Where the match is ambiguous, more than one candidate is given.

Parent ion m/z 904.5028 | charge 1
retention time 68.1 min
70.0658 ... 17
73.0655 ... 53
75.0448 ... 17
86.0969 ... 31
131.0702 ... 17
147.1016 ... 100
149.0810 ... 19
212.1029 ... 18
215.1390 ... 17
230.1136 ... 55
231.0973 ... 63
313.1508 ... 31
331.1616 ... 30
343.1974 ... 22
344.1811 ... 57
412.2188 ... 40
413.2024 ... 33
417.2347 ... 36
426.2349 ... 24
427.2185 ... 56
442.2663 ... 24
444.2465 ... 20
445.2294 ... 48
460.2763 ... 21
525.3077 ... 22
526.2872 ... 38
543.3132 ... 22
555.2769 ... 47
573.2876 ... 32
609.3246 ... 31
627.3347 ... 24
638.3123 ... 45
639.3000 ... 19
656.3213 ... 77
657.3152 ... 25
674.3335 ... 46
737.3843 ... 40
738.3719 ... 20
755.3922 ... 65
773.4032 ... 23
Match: TELTQTVL, near certain, 99%
Monoisotopic mass: 903.4913 Da; Bonds covered: 6 of 7; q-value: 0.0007; From protein: Ski-like protein (SKIL, P12757); Protein positions: 142-149; Organism: Homo sapiens; Observed mass: 903.496 Da; Order not shown by the fragments: T1-E2
Assigned peaks: Imm-L/I 86.0969; internal-TQ-H2O 212.1029; internal-LT 215.1390; internal-TQ 230.1136; b2 231.0973; internal-TQT-H2O 313.1508; internal-TQT 331.1616; internal-LTQ 343.1974; b3 344.1811; a4 417.2347; b4-H2O 427.2185; y4-H2O 442.2663; internal-LTQT 444.2465; b4 445.2294; y4 460.2763; y5-H2O 543.3132; b5-H2O 555.2769; b5 573.2876; b6-H2O 656.3213; b6 674.3335; b7-H2O 755.3922; b7 773.4032

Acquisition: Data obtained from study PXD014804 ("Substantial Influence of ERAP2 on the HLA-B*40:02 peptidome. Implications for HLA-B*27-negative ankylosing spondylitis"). Species of origin: Homo sapiens. Experimental condition: strain: HMy2.C1R transfected with HLA-B*40:02; material: B lymphoblastoid cells; extract: HLA class I-bound peptides (W6/32 immunoaffinity, acid elution). Enzyme field: none; sample not digested. Recorded with HCD fragmentation (instrument: Q Exactive).